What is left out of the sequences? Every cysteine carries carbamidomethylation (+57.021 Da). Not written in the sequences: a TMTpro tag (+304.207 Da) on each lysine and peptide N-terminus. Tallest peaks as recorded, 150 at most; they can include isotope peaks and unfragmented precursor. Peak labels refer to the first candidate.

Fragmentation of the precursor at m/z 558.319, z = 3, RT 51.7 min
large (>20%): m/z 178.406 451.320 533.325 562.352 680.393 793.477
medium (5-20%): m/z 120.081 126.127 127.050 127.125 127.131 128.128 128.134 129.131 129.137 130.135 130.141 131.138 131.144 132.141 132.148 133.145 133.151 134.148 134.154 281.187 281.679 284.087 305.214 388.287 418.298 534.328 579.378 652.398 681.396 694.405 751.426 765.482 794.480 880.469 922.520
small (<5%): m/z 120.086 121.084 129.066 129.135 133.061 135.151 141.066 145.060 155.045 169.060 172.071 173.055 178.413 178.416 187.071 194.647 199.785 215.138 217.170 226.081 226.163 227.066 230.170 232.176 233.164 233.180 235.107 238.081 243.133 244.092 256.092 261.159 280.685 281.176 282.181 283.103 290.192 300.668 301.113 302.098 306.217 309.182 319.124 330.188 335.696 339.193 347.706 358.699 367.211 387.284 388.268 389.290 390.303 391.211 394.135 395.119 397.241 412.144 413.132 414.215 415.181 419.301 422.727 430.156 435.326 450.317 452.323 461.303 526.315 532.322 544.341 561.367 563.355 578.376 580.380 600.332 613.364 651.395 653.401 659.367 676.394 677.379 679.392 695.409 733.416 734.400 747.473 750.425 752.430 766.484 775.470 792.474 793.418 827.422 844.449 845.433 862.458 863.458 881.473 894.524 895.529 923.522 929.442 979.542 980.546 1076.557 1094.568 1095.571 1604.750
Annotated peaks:
F immonium: 120.081
F immonium 13C: 121.084
tag reporter: 126.127
tag reporter: 127.125
tag reporter: 127.131
tag reporter: 128.128
tag reporter: 128.134
tag reporter: 129.131
tag reporter: 129.135
tag reporter: 129.137
tag reporter: 130.135
tag reporter: 130.141
tag reporter: 131.138
tag reporter: 131.144
tag reporter: 132.141
tag reporter: 132.148
tag reporter: 133.145
tag reporter: 133.151
tag reporter: 134.148
tag reporter: 134.154
tag reporter: 135.151
internal GD-28: 145.060
internal EG-18: 169.060
internal GD: 173.055
internal EG: 187.071
internal LE-28: 215.138
y1^2: 226.163
internal FL-28: 233.164
internal LE: 243.133
internal DQ: 244.092
internal FL: 261.159
y2-17^2: 281.679
y2-17^2 13C: 282.181
internal EGD-18: 284.087
y2^2: 290.192
internal GDQ: 301.113
internal EGD: 302.098
whole tag: 305.214
whole tag 13C: 306.217
y3-17^2: 339.193
y3^2: 347.706
y4-18^2: 367.211
a1: 390.303
internal LEGD: 415.181
b1: 418.298
b1 13C: 419.301
internal EGDQ: 430.156
y1: 451.320
y1 13C: 452.323
b2: 533.325
b2 13C: 534.328
y2-18: 561.367
y2-17: 562.352
y2-17 13C: 563.355
y2: 579.378
y2 13C: 580.380
a3: 652.398
a3 13C: 653.401
y3-18: 676.394
y3-17: 677.379
b3: 680.393
b3 13C: 681.396
y3: 694.405
y3 13C: 695.409
y4-18: 733.416
y4-17: 734.400
y4: 751.426
y4 13C: 752.430
a4: 765.482
a4 13C: 766.484
b4-18: 775.470
b4: 793.477
b4 13C: 794.480
y5-18: 862.458
y5-18 13C: 863.458
y5: 880.469
y5 13C: 881.473
a5: 894.524
a5 13C: 895.529
b5: 922.520
b5 13C: 923.522
b6: 979.542
b6 13C: 980.546
b7-18: 1076.557
b7: 1094.568
b7 13C: 1095.571
Peptide candidates:
- LDFLEGDQK	firm
Theoretical neutral mass: 1671.9329 Da
Matched intensity: 85%
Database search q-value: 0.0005
Protein's organism: Homo sapiens
Order not fixed by the main ion series: none

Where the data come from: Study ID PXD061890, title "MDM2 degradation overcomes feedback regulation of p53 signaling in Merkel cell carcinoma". The sample under study is from Homo sapiens. Protease: trypsin. Acquisition: HCD on Orbitrap Fusion Lumos.